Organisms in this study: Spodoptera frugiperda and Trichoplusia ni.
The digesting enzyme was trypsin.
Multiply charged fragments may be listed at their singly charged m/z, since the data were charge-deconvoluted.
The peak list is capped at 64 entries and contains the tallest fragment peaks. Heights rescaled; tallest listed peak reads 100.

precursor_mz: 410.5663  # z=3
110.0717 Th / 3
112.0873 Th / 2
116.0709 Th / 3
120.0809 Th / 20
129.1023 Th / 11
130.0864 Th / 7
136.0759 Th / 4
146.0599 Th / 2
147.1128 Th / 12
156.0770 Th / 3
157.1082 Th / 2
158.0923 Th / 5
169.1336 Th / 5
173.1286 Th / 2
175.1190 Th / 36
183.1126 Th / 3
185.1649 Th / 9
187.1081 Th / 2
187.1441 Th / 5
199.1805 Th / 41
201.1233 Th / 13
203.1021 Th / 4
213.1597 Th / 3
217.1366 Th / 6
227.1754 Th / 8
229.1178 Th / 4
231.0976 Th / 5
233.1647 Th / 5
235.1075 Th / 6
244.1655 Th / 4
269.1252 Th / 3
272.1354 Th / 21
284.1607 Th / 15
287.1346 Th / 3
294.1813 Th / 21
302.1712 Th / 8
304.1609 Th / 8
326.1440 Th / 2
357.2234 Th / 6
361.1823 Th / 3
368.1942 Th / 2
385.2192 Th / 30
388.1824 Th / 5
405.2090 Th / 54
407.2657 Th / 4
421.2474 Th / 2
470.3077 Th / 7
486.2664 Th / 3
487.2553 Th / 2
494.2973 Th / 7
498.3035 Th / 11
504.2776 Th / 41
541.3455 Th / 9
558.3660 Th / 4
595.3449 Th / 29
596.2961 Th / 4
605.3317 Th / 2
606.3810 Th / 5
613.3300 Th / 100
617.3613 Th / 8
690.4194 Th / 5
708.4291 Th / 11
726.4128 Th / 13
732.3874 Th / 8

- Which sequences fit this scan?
  RDLIDIVTER
Posterior probability: 99%
Alternative assignments: none found

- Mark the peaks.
  b5 = 613.3300, y3 = 405.2090, y4 = 504.2776, int. LI-CO = 199.1805, y1 = 175.1190, b3 = 385.2192, b2 = 272.1354, int. VT = 201.1233, b6 = 726.4128, b4 = 498.3035, int. IV-CO = 185.1649, y2 = 304.1609, int. LI = 227.1754, y5 = 617.3613, y6 = 732.3874, a4 = 470.3077, a3 = 357.2234, y1-NH3 = 158.0923, y3-NH3 = 388.1824, int. TE = 231.0976, int. DL = 229.1178, int. TE-CO = 203.1021, int. IV = 213.1597, y4-H2O = 486.2664, y2-NH3 = 287.1346, int. VT-H2O = 183.1126, int. VT-CO = 173.1286, immonium R-NH3 = 112.0873, y1-H2O = 157.1082, b3-NH3 = 368.1942, y4-NH3 = 487.2553